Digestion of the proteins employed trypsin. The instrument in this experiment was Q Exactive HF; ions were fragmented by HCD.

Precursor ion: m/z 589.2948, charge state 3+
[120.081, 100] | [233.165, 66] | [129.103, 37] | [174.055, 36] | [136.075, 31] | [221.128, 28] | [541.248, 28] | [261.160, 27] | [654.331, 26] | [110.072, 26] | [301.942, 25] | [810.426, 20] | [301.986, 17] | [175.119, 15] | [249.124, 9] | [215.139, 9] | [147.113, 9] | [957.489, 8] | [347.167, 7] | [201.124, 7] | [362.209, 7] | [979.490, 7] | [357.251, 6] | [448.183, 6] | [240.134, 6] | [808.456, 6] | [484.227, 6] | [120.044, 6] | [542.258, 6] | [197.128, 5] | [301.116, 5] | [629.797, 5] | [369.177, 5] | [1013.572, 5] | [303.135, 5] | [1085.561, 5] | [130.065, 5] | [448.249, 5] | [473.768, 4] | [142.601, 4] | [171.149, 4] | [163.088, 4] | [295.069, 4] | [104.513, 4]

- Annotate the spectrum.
  175.119 [y1 +R], 347.167 [y3 +GD], 484.227 [y4 +H], 541.248 [y5 +G], 654.331 [y6 +L], 810.426 [y8 +GV], 957.489 [y9 +F], 261.160 [b2 +LF], 362.209 [b3 +T], 233.165 [a2], 221.128 [internal-FT-CO], 249.124 [internal-FT], 301.116 [internal-GDGA], 110.072 [immonium H], 120.081 [immonium F]

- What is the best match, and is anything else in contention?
  1) LFTFGDGAFGVLGHGDR - 99%